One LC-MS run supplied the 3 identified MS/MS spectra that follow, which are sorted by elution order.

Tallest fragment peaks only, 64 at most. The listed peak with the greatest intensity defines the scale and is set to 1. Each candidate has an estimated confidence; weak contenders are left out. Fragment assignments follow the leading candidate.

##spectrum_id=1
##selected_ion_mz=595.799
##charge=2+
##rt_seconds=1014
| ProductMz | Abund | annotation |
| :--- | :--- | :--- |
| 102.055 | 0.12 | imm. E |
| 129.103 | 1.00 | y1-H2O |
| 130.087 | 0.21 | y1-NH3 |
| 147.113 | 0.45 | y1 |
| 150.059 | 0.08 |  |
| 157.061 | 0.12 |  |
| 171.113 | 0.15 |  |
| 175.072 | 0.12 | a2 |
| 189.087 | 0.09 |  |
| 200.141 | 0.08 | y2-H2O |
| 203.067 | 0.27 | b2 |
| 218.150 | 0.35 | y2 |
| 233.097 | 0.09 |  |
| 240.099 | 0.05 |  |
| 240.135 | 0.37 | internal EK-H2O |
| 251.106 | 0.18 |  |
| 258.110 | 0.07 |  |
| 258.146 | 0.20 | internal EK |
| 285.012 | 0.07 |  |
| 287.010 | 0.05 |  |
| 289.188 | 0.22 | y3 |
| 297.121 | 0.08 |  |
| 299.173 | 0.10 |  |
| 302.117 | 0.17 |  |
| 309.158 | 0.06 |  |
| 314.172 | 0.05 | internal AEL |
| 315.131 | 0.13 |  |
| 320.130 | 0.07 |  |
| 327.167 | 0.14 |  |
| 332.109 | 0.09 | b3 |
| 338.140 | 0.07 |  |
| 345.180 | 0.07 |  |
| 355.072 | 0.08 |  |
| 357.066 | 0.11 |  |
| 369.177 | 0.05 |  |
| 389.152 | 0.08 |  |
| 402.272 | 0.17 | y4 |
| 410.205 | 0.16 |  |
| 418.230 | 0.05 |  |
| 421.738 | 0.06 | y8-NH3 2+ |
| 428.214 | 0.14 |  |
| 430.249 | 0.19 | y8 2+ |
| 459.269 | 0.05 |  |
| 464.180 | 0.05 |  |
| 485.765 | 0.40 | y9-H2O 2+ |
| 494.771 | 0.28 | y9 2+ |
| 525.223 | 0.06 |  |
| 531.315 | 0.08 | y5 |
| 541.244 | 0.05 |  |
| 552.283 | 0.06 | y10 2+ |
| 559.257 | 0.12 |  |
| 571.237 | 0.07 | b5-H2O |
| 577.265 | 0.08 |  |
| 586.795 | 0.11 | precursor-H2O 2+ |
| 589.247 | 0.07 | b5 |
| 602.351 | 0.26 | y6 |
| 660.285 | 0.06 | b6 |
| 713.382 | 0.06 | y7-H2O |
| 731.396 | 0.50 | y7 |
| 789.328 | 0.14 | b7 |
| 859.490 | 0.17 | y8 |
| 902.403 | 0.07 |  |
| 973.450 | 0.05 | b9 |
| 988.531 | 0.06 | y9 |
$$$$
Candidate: SDEKEAELAAK
Assignment confidence: very high
Modified residues: none | Observed mass: 1189.583 Da | Order not shown by the fragments: none

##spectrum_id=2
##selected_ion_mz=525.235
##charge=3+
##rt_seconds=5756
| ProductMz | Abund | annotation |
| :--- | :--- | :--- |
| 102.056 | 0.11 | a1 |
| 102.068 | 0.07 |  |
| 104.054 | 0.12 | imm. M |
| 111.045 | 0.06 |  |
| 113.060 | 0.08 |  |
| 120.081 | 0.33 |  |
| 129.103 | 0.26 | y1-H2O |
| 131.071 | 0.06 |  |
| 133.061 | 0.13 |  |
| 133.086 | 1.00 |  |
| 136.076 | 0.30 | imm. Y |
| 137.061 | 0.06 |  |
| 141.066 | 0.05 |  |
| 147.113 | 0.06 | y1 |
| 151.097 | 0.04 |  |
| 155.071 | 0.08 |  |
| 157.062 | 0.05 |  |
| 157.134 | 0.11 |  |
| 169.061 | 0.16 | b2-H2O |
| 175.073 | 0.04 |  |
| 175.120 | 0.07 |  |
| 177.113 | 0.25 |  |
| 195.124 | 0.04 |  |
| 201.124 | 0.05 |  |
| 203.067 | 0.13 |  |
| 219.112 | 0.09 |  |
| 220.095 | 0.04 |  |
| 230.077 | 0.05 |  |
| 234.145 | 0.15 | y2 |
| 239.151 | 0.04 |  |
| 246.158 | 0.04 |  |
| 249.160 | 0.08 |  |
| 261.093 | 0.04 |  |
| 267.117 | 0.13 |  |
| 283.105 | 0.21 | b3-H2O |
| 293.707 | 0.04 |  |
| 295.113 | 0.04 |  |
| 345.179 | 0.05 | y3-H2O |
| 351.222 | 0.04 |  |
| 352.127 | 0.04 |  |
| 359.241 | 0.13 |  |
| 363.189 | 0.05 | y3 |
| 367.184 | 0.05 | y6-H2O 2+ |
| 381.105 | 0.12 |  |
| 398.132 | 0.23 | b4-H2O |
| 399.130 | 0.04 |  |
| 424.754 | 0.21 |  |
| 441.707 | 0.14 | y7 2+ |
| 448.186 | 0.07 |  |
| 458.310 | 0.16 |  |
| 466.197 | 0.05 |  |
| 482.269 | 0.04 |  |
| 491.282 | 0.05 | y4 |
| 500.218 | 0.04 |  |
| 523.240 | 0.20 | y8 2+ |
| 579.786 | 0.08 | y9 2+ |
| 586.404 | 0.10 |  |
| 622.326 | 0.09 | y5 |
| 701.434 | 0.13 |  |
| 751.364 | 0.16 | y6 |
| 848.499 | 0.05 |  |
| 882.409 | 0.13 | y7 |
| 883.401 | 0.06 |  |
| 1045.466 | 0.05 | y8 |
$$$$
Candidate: EGNDLYMEMKESK
Assignment confidence: very high
Modified residues: none | Observed mass: 1572.683 Da | Order not shown by the fragments: E1-D4
Looks chimeric with: SDFDKVIAR (2+, m/z 525.78): y1 175.120 | b2 203.067 | y2 246.158 | y3 359.241 | y4 458.310 | y5 586.404 | y6 701.434 | y7 848.499

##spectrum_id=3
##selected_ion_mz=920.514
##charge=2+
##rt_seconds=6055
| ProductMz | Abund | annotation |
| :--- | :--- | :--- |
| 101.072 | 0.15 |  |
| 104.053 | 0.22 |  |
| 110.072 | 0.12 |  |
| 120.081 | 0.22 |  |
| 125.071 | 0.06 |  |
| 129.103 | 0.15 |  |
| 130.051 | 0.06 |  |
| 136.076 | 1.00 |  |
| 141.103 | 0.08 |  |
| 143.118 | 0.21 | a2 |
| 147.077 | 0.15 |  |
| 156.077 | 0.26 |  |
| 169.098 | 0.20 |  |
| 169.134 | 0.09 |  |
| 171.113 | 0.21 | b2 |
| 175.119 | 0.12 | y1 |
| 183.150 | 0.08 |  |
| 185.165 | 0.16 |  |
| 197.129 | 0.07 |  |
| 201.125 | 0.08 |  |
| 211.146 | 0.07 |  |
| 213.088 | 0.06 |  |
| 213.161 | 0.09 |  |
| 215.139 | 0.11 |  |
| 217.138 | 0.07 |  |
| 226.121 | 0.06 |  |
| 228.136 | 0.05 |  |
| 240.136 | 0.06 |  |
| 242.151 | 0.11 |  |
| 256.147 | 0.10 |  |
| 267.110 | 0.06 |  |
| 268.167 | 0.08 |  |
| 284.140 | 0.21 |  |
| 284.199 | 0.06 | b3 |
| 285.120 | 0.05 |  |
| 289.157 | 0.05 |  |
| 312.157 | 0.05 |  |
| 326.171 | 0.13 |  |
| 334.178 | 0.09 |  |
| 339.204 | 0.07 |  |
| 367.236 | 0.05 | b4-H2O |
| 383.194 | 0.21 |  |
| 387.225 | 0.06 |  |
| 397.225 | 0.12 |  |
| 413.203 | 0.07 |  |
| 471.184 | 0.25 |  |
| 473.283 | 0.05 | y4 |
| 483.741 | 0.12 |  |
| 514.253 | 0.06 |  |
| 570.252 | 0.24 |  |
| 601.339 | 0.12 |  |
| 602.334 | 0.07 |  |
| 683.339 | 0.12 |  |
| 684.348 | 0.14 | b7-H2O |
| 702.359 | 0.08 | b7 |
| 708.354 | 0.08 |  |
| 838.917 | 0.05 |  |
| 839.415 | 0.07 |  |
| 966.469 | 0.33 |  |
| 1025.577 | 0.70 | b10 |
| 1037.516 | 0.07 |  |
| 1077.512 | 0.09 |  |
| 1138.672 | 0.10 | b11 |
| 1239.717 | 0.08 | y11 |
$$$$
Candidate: GLLTDTTLPLLNDNALR
Assignment confidence: very high
Modified residues: none | Observed mass: 1839.013 Da | Order not shown by the fragments: G1-L2, T4-T6, L8-L10, N12-D13, N14-L16

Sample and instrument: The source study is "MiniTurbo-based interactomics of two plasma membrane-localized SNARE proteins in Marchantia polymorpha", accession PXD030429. The specimen is from Marchantia polymorpha. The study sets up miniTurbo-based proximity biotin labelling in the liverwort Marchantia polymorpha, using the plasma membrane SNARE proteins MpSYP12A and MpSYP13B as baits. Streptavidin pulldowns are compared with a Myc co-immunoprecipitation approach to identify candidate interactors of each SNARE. Peptides were generated by digestion with trypsin. Fragmentation was carried out by HCD, with Q Exactive as the instrument.